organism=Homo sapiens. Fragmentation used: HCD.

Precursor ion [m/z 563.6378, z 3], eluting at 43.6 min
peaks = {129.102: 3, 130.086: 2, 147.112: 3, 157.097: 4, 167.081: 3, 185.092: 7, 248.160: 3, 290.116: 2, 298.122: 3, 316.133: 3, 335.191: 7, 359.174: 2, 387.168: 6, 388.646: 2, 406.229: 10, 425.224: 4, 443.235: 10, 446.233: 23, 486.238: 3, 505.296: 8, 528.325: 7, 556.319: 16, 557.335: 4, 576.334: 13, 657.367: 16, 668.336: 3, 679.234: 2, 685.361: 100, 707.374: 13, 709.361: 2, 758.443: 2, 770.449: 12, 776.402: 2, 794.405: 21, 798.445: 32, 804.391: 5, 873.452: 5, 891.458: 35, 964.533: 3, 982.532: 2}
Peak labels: y1 +K 147.112, y2 +T 248.160, y3 +S 335.191, y4 +A 406.229, y5 +V 505.296, y6 +A 576.334, y7 +M 707.374, y8 +S 794.405, y9 +P 891.458, y9^2 446.233, b4 443.235, b5 +I 556.319, b6 +E 685.361, b7 +L 798.445, b9 +PS 982.532, y1-18 129.102, y1-17 130.086, y8-18 776.402, y9-18 873.452, b4-18 425.224, b6-17 668.336, a5 528.325, a6 657.367, a7 770.449, PS-28 internal 157.097, PS-18 internal 167.081, PS internal 185.092, SMA internal 290.116, PSM-18 internal 298.122, PSM internal 316.133, PSMA internal 387.168, PSMAV internal 486.238
Suggested sequence: RQASIELPSMAVASTK (secure, 99%)
Mass error: -0.7 ppm
Bonds covered: 12 of 15
Organism: Homo sapiens
Observed mass: 1687.892 Da